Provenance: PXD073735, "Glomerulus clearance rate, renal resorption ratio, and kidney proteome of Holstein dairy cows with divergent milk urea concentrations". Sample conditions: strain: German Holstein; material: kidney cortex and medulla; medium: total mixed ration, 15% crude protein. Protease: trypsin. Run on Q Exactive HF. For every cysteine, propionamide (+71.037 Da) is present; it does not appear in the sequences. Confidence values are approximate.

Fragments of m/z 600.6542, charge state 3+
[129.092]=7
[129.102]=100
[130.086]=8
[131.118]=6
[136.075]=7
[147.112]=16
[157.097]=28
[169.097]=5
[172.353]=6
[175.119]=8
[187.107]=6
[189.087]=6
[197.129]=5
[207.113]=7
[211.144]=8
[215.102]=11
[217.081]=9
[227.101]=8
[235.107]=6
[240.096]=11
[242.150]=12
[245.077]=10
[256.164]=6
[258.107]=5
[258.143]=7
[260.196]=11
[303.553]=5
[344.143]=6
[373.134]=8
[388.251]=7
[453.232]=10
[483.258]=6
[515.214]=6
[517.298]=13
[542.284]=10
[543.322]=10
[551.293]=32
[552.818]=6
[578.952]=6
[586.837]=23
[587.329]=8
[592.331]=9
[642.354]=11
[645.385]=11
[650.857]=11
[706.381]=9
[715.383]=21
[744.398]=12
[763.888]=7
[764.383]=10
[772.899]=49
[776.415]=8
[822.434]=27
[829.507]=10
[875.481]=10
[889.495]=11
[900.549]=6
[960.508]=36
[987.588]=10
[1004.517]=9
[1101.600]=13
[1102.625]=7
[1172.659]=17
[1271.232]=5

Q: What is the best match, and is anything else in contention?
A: GVVDEQANSAALKEQLK
Conf.: 99%

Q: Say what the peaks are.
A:
| m/z | ion |
|---|---|
| 129.10 | a2 |
| 130.09 | y1-NH3 |
| 147.11 | y1 |
| 157.10 | b2 |
| 187.11 | internal VD-CO |
| 215.10 | internal VD |
| 217.08 | internal DE-CO |
| 240.10 | internal EQ-H2O |
| 242.15 | internal QL |
| 245.08 | internal DE |
| 256.16 | b3 |
| 258.11 | internal EQ |
| 258.14 | internal KE |
| 260.20 | y2 |
| 344.14 | internal VDE |
| 373.13 | internal DEQ |
| 388.25 | y3 |
| 517.30 | y4 |
| 586.84 | y11 2+ |
| 642.35 | y12-NH3 2+ |
| 645.39 | y5 |
| 650.86 | y12 2+ |
| 706.38 | y13-H2O 2+ |
| 715.38 | y13 2+ |
| 763.89 | y14-H2O 2+ |
| 764.38 | y14-NH3 2+ |
| 772.90 | y14 2+ |
| 822.43 | y15 2+ |
| 829.51 | y7 |
| 900.55 | y8 |
| 987.59 | y9 |
| 1172.66 | y11 |

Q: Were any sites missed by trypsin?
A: 1 skipped, after K13.

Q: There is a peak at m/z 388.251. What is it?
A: m/z 388.251 is due to y3, that is, the last 3 residues (QLK), charge 1+.

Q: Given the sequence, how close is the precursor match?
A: The deviation from the calculated m/z of 600.6548 is -1.0 ppm.

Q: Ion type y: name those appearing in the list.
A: y1, y2, y3, y4, y5, y7, y8, y9, y11, y12, y13, y14 and y15.